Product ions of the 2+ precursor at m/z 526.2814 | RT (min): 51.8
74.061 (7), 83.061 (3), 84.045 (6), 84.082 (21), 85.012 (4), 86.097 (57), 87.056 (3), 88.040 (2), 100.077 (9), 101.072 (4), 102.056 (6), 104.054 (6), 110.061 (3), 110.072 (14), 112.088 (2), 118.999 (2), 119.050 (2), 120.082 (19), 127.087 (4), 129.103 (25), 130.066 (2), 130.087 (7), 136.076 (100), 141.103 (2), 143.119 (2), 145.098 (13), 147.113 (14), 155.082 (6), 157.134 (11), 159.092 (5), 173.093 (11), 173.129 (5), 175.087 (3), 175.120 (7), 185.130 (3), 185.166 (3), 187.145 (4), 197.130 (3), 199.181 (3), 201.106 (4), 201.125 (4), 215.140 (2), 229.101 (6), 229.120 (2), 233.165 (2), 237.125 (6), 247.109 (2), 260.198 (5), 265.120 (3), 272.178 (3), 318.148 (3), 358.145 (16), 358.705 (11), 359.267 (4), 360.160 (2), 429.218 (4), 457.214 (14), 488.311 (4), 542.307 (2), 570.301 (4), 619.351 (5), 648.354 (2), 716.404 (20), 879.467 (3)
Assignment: ATYPMEVLK (secure, 99%)
Theoretical neutral mass: 1050.5420 Da | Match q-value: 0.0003 | From protein: Conserved hypopethical protein (KsCSTR_15790, Q1Q1P4) | Residues: 108-116 | Observed mass: 1050.548 Da | Order taken from the database: A1-T2
Interpreted peaks: immonium T (74.061); immonium E-H2O (84.045); immonium K-NH3 (84.082); immonium L/I (86.097); immonium E (102.056); immonium M (104.054); y1-H2O (129.103); y1-NH3 (130.087); immonium Y (136.076); a2 (145.098); y1 (147.113); b2-H2O (155.082); b2 (173.093); internal-PM-CO (201.106); internal-EV-CO (201.125); internal-PM (229.101); internal-EV (229.120); internal-TY-CO (237.125); internal-TY-H2O (247.109); y2 (260.198); internal-TY (265.120); b3-H2O (318.148); internal-PME (358.145); y6^2 (358.705); y3 (359.267); internal-MEV (360.160); internal-PMEV (457.214); y4 (488.311); internal-PMEVL (570.301); y5 (619.351); y6 (716.404); y7 (879.467)

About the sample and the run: The study's record names Candidatus Kuenenia stuttgartensis and Candidatus Brocadia sapporoensis. Conditions of this sample: material: enrichment culture biomass. Protease used: trypsin. How were the spectra acquired? On Q Exactive, using HCD.